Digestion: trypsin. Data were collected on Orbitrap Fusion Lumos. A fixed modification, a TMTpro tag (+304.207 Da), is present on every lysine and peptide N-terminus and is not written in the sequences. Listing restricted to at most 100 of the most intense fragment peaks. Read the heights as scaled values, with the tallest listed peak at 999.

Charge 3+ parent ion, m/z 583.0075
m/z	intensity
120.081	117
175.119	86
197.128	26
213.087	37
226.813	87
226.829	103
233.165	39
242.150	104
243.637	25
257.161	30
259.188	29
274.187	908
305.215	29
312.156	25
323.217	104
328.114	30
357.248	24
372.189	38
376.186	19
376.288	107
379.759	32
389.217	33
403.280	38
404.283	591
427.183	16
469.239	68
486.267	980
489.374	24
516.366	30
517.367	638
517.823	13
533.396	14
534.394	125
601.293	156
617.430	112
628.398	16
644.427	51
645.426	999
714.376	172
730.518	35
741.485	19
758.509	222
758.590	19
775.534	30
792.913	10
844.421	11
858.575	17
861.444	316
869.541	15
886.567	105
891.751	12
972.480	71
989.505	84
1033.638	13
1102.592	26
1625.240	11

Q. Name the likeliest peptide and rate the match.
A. VLQLQFIDPDVR (confident, 99%)

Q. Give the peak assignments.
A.
120.081,imm F
175.119,y1
213.087,internal DP
242.150,internal LQ
243.637,y4(2+)
257.161,y2-17
274.187,y2
305.215,tag ion
312.156,internal PDV
328.114,internal DPD
372.189,y3-17
376.186,internal FID
376.288,a1
389.217,y3
404.283,b1
427.183,internal DPDV
469.239,y4-17
486.267,y4
489.374,a2
517.367,b2
601.293,y5
617.430,a3
628.398,b3-17
645.426,b3
714.376,y6
730.518,a4
741.485,b4-17
758.509,b4
844.421,y7-17
858.575,a5
861.444,y7
869.541,b5-17
886.567,b5
972.480,y8-17
989.505,y8
1033.638,b6
1102.592,y9

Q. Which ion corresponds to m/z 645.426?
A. Ion b3 is the peak at m/z 645.426: the first 3 residues (VLQ), charge 1+.